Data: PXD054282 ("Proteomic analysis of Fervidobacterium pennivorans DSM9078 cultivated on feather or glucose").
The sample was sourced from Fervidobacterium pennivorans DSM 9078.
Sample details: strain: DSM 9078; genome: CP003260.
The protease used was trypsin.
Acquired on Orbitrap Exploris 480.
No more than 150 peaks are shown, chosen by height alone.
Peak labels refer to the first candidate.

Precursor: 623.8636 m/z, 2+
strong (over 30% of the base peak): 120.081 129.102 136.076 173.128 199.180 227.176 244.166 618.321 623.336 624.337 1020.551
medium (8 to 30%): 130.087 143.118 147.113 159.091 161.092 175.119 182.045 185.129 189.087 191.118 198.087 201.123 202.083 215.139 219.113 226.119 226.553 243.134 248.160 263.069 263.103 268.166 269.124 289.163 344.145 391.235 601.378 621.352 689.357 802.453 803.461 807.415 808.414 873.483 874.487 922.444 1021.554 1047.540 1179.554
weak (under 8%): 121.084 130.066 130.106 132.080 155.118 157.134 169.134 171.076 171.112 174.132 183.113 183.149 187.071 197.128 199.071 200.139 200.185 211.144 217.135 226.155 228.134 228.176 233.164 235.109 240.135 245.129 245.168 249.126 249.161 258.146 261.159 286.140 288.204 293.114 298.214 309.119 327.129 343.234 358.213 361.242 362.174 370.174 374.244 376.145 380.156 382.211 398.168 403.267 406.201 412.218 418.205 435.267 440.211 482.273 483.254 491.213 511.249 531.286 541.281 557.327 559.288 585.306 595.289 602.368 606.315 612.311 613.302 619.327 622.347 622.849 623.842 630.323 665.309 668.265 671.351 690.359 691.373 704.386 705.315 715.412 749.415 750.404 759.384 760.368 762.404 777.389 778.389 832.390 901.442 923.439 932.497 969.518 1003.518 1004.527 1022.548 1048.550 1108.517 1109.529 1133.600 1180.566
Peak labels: 147.11 (y1 +K), 244.17 (y2 +P), 391.24 (y3 +F), 601.38 (y5 +PL), 715.41 (y6 +N), 358.21 (y6^2+), 802.45 (y7 +S), 873.48 (y8 +A), 1020.55 (y9 +F), 227.18 (b2 +LI), 374.24 (b3 +F), 129.10 (y1-H2O), 130.09 (y1-NH3), 226.16 (y2-H2O), 1003.52 (y9-NH3), 199.18 (a2), 370.17 (internal-ASNP), 412.22 (internal-SNPL), 120.08 (Imm-F), 121.08 (Imm-F isotope), 130.11 (y1-H2O isotope), 200.19 (a2 isotope), 228.18 (b2 isotope), 245.17 (y2 isotope), 803.46 (y7 isotope), 874.49 (y8 isotope), 1004.53 (y9-NH3 isotope), 1021.55 (y9 isotope)
Peptide call: LIFASNPLFPK (confidence 0.99)
Mods: none | Molecular formula: C62H95N13O14 | Calculated mass: 1245.7121 Da | Precursor error: +0.4 ppm | Matched intensity: 34% | Cleavages seen: 8 of 10 | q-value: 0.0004 | Source protein: Haloacid dehalogenase superfamily enzyme, subfamily IA (Ferpe_1447, H9UDC3) | Precursor neutral mass: 1245.713 Da
Another precursor seems to contribute: DM[Oxidation]IYELSSNLASLENR (3+, m/z 624.30): 175.12 (y1), 263.07 (b2), 289.16 (y2), 418.21 (y3), 531.29 (y4), 618.32 (y5), 668.27 (b5), 689.36 (y6)